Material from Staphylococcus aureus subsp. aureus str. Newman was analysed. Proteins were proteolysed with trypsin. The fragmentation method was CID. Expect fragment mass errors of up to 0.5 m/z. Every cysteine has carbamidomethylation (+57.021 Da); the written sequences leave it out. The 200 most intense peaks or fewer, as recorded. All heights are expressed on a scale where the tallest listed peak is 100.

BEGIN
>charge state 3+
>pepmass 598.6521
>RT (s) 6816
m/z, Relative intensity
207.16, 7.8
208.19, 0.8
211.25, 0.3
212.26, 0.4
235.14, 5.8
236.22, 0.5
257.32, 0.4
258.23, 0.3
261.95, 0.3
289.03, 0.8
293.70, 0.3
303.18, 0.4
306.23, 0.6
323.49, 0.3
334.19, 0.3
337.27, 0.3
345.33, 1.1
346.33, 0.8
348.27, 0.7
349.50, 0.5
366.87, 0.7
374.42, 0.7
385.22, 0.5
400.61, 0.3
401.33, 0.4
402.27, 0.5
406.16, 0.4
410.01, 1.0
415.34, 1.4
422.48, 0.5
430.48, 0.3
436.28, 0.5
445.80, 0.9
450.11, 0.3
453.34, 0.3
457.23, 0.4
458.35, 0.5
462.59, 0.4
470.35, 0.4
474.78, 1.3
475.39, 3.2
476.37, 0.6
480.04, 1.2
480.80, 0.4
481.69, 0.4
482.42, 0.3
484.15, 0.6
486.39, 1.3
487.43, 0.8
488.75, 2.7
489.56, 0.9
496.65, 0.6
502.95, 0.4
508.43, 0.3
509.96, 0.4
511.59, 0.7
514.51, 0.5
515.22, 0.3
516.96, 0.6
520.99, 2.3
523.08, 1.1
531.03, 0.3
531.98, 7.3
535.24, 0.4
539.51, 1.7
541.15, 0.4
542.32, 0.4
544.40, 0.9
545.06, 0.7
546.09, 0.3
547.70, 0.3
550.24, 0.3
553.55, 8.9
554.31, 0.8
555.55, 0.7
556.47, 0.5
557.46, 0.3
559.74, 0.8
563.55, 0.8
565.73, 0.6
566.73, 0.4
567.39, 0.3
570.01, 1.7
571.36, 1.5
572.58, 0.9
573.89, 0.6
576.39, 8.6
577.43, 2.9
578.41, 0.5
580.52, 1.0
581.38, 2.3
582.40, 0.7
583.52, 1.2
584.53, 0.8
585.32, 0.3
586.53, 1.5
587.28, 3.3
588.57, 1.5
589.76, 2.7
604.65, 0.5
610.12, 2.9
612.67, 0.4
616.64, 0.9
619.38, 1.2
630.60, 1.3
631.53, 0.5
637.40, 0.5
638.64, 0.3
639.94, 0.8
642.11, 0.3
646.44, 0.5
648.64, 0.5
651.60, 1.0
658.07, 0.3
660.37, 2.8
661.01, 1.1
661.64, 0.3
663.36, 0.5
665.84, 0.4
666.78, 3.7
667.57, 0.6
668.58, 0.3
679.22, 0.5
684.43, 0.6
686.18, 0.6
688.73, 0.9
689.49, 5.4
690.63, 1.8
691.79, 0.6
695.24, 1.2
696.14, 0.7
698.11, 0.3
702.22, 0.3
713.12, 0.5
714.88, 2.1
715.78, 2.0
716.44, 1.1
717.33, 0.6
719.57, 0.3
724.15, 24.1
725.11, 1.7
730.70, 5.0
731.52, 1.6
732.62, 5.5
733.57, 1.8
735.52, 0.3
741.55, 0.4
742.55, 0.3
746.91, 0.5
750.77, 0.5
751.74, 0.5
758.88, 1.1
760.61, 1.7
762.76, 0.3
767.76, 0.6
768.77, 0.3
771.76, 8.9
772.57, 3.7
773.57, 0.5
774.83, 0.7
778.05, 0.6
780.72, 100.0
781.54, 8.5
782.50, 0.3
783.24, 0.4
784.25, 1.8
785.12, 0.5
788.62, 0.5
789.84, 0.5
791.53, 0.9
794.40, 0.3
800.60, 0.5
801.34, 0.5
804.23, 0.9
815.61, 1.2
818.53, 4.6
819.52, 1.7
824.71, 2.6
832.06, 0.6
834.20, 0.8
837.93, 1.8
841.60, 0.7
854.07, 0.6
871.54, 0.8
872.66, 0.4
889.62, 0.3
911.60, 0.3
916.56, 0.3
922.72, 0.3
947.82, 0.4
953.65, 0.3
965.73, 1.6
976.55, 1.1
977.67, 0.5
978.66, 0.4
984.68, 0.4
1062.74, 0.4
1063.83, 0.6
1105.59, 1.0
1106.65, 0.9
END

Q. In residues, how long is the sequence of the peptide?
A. Residue count: 15.

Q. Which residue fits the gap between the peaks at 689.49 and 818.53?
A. The residue matching the gap of 129.04 is glutamate (E), residue mass 129.04.

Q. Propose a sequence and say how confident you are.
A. SFIDRLPFELTEAQK, 99%

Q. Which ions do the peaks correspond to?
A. 475.39 -> y4, 576.39 -> y5, 689.49 -> y6, 818.53 -> y7, 531.98 -> y9(2+), 724.15 -> y12(2+), 780.72 -> y13(2+), 235.14 -> b2, 732.62 -> b6, 488.75 -> b8(2+), 553.55 -> b9(2+), 610.12 -> b10(2+), 660.37 -> b11(2+), 824.71 -> b14(2+), 771.76 -> y13-H2O(2+), 207.16 -> a2, 476.37 -> y4 iso1, 577.43 -> y5 iso1, 690.63 -> y6 iso1, 733.57 -> b6 iso1, 819.52 -> y7 iso1

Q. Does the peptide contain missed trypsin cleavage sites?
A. Number missed: 1, directly after R5.

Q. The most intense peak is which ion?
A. Assignment for m/z 780.72: y13(2+), i.e. the last 13 residues (IDRLPFELTEAQK), charge 2+.

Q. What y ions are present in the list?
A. y4, y5, y6, y7, y9, y12 and y13.